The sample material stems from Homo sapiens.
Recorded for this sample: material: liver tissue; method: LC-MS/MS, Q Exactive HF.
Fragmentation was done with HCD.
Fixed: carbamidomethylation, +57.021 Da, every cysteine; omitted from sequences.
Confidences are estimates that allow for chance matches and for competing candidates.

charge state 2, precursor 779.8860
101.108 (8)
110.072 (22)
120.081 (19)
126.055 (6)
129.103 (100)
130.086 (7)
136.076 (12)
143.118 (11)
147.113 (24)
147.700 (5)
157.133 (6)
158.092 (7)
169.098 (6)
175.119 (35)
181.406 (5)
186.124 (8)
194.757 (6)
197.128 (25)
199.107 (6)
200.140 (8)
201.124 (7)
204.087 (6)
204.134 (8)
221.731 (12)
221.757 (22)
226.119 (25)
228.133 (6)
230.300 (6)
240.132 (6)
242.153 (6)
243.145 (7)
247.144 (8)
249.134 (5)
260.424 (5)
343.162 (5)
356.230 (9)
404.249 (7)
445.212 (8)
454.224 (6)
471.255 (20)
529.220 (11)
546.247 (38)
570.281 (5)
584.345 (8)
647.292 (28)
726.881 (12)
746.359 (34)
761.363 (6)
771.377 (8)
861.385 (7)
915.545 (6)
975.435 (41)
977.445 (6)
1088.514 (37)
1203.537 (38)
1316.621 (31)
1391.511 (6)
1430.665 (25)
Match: KNIDINDVTPNCR
Est. probability: 0.99
Elemental formula: C63H107N21O23S | Precursor mass error: +0.3 ppm | Matched intensity: 53% | Bond coverage: 10 of 12 | Protein match: 26S proteasome regulatory subunit 8 (PSMC5, P62195) | Position in protein: 101-113 | Species: Homo sapiens | Order not shown by the fragments: P10-C12
Fragment assignments:
101.108  a1
158.092  y1-NH3
175.119  y1
199.107  int. TP
200.140  int. NI-CO
201.124  int. VT
226.119  b2-NH3
228.133  int. NI
243.145  b2
343.162  int. NID
356.230  b3
454.224  b4-NH3
471.255  b4
529.220  y4-NH3
546.247  y4
584.345  b5
647.292  y5
746.359  y6
771.377  p-NH3²⁺
861.385  y7
975.435  y8
1088.514  y9
1203.537  y10
1316.621  y11
1430.665  y12